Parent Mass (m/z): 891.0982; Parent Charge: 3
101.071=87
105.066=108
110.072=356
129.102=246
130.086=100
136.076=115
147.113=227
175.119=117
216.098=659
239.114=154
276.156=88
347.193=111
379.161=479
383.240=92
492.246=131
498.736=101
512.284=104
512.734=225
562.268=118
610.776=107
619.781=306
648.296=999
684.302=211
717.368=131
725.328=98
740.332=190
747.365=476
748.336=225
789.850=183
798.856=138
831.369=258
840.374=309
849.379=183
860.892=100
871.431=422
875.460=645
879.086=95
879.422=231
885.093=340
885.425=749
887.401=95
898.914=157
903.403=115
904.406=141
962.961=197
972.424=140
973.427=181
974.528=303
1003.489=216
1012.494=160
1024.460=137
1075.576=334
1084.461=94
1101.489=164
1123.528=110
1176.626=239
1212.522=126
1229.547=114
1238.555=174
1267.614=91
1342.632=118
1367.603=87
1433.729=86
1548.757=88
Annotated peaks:
y1 175.119
y5 648.296
y6 747.365
y7 875.460
y8 974.528
y9 1075.576
y10 1176.626
y12 1433.729
y12^2 717.368
y13 1548.757
y21^2 1267.614
b2 239.114
b6 740.332
b7 887.401
b8 1024.460
b8^2 512.734
b9 1123.528
b9^2 562.268
b10 1238.555
b10^2 619.781
b11 1367.603
b11^2 684.302
b12^2 748.336
b13^2 798.856
b14^2 849.379
b15^2 898.914
b16^2 962.961
b17^2 1012.494
b10-H2O^2 610.776
b13-H2O^2 789.850
b14-H2O^2 840.374
b17-H2O^2 1003.489
prec-H2O^3 885.093
prec-NH3^3 885.425
Q immonium 101.071
H immonium 110.072
Possible identities:
1. HTTERDFHVDEQTTVKVPMMNR [near certain, 99%]
Mods: none
Elemental formula: C112H179N35O37S2
Theoretical neutral mass: 2670.2643 Da
Share of listed intensity explained: 64%
Protein match: Alpha-1-antiproteinase (SERPINA1, P34955)
Protein positions: 224-245
Species: Bos taurus

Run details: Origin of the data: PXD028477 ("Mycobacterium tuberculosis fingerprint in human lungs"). The study's record names Homo sapiens and Mycobacterium tuberculosis H37Rv. Sample conditions: material: exhaled breath condensate; extract: total protein, trypsin digest. Digestion was done with trypsin. MS/MS acquired on Q Exactive HF-X.